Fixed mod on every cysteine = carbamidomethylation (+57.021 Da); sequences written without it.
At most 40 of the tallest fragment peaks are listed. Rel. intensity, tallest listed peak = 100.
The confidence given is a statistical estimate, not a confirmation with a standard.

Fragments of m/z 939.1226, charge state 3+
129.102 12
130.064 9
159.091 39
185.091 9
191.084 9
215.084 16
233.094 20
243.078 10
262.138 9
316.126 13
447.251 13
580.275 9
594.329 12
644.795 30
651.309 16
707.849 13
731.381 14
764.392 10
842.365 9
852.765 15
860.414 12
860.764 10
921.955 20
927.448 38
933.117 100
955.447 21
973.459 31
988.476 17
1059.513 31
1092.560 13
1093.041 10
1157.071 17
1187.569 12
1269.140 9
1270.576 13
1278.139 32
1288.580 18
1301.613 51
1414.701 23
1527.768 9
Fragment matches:
y2	262.14
y4	447.25
y5	594.33
y6	731.38
y7	860.41
y8	988.48
y9	1059.51
y10	1187.57
y11	1301.61
y11 2+	651.31
y12	1414.70
y12 2+	707.85
y13	1527.77
y13 2+	764.39
y15 2+	921.96
y18 2+	1092.56
y19 2+	1157.07
y22 2+	1278.14
b9	973.46
b10 2+	580.28
b11	1288.58
b11 2+	644.80
y1-H2O	129.10
y22-H2O 2+	1269.14
b2-H2O	243.08
b8-H2O	842.37
b9-H2O	955.45
b11-H2O	1270.58
a2	233.09
p-H2O 3+	933.12
int WE	316.13
imm W	159.09
Peptide call: (ac)-SMGGKEDLIWELLNQAQEHFGKDK (prob. 0.90)
Modified residues: acetylation on the N-terminus
Chemical formula: C124H191N33O40S
Monoisotopic mass: 2814.3647 Da
Mass error: -6.6 ppm
Share of listed intensity explained: 85%
Backbone bonds with an ion: 16 of 23
Protein match: Serotransferrin (TF, P02787)
Residues: 274-297
Organism: Homo sapiens
Precursor neutral mass: 2814.346 Da
Order taken from the database: S1-M2, G3-K5, D7-I9, G21-K22, D23-K24

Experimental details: The material is from Homo sapiens. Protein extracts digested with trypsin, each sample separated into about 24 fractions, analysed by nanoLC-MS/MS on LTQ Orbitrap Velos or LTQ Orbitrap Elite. The protease here was trypsin. Ion dissociation was performed by HCD.